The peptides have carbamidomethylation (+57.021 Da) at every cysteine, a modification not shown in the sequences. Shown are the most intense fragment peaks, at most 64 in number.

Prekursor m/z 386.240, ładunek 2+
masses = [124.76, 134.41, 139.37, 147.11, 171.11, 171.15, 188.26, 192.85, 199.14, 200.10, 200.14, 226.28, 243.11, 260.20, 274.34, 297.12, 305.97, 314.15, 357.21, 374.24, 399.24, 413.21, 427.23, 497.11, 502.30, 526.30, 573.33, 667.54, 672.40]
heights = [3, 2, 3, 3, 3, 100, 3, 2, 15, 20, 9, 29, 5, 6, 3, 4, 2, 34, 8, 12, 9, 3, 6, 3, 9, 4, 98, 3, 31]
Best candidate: VVAQNIK
Match probability: 0.99
Formula: C34H62N10O10
Theoretical neutral mass: 770.4650 Da
Cleavages seen: 6 of 6
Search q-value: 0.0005
Protein's organism: Chlamydomonas reinhardtii
Stretches of unproven order: none
Explained peaks: 147.11 y(1); 260.20 y(2); 374.24 y(3); 502.30 y(4); 573.33 y(5); 672.40 y(6); 199.14 b(2); 357.21 y(3)-NH3; 171.15 a(2); 171.11 VA internal; 200.10 AQ internal; 243.11 QN internal; 314.15 AQN internal; 413.21 VAQN internal; 427.23 AQNI internal

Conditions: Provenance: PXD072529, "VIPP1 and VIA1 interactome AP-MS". The study's record names Synechocystis sp. PCC 6803 and Chlamydomonas reinhardtii. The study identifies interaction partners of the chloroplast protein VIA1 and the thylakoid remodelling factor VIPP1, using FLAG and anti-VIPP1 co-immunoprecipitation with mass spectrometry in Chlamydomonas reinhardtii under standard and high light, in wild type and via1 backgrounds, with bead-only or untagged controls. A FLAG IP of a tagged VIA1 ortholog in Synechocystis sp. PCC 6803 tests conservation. Experimental condition: extract: co-immunoprecipitation eluate, in-gel trypsin digest. Digestion protease: trypsin. Fragmentation used: HCD.